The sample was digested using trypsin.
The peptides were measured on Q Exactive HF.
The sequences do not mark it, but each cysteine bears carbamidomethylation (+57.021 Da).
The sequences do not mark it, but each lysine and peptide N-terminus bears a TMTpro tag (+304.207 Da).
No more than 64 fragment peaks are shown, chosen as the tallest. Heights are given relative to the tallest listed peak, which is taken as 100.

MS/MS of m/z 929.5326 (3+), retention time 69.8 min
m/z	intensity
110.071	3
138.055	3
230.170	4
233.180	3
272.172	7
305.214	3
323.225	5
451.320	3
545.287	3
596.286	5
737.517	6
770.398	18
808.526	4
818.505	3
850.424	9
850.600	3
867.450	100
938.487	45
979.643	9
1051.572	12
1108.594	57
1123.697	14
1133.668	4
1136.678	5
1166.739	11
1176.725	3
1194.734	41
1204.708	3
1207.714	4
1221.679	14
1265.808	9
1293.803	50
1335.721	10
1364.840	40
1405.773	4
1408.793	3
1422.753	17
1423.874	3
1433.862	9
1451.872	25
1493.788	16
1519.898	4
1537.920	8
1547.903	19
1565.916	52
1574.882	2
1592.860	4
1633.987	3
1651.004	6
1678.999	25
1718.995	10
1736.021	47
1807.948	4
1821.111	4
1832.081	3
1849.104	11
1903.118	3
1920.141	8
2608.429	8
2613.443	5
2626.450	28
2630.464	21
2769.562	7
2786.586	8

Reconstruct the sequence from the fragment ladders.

Charge 3+ and m/z 929.5326 put the neutral mass of the precursor at 2785.576 Da.

Here is the y series, read from the C-terminus and starting from water plus a proton (19.018):
y2 272.172: +253.154 = possibly P + R
y4 545.287: +273.115 = possibly C(+57.02) + L/I, or S + W
y6 770.398: +225.111 = possibly P + Q
y7 867.450: +97.052 = P
y8 938.487: +71.037 = A
y9 1051.572: +113.085 = L/I
y10 1108.594: +57.022 = G
y11 1221.679: +113.085 = L/I
y12 1335.721: +114.042 = N
y13 1422.753: +87.032 = S
y14 1493.788: +71.035 = A
y15 1592.860: +99.072 = V
y ion 1807.948: +215.088 = possibly N + T, or Q + S
From the last y ion up to MH+: 978.64 = a gap, left open

b series, N-terminal end first, starting from the mass of a proton (1.007):
b1 737.517: +736.510 = K(+304.21) with the terminal +304.21
b2 850.600: +113.083 = L/I
b3 979.643: +129.043 = E
b5 1123.697: +144.054 = possibly G + S
b6 1194.734: +71.037 = A
b7 1293.803: +99.069 = V
b8 1364.840: +71.037 = A
b9 1451.872: +87.032 = S
b10 1565.916: +114.044 = N
b11 1678.999: +113.083 = L/I
b12 1736.021: +57.022 = G
b13 1849.104: +113.083 = L/I
b14 1920.141: +71.037 = A

Result: KLE[gap 144.054]AVASNLGLAP[gap 225.111][gap 273.115][gap 253.154], incomplete where a mass is shown. L = Leu or Ile.

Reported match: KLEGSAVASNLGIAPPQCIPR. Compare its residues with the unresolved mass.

- GS: calculated 144.053, observed 144.054
- PQ: calculated 225.111, observed 225.111
- C(+57.02)I: calculated 273.115, observed 273.115
- PR: calculated 253.154, observed 253.154
The whole peptide comes to 2785.577 Da, against 2785.576 measured.

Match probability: 0.99
Peak assignments:
| m/z | ion |
|---|---|
| 867.450 | y7 |
| 1108.594 | y10 |
| 1565.916 | b10 |
| 1293.803 | b7 |
| 1736.021 | b12 |
| 938.487 | y8 |
| 1194.734 | b6 |
| 1364.840 | b8 |
| 1451.872 | b9 |
| 1678.999 | b11 |
| 1547.903 | b10-H2O |
| 770.398 | y6 |
| 1422.753 | y13 |
| 1493.788 | y14 |
| 1221.679 | y11 |
| 1123.697 | b5 |
| 1051.572 | y9 |
| 1166.739 | a6 |
| 1849.104 | b13 |
| 1335.721 | y12 |
| 1718.995 | b12-NH3 |
| 979.643 | b3 |
| 850.424 | y7-NH3 |
| 1433.862 | b9-H2O |
| 1265.808 | a7 |
| 1537.920 | a10 |
| 2786.586 | parent |
| 1920.141 | b14 |
| 272.172 | y2 |
| 737.517 | b1 |
| 1651.004 | a11 |
| 596.286 | int(PPQCI) |
| 1821.111 | a13 |
| 1592.860 | y15 |
| 1807.948 | y18 |
| 850.600 | b2 |
| 1423.874 | a9 |
| 1903.118 | b14-NH3 |
| 545.287 | y4 |
| 305.214 | intact tag |
| 1832.081 | b13-NH3 |
| 1176.725 | b6-H2O |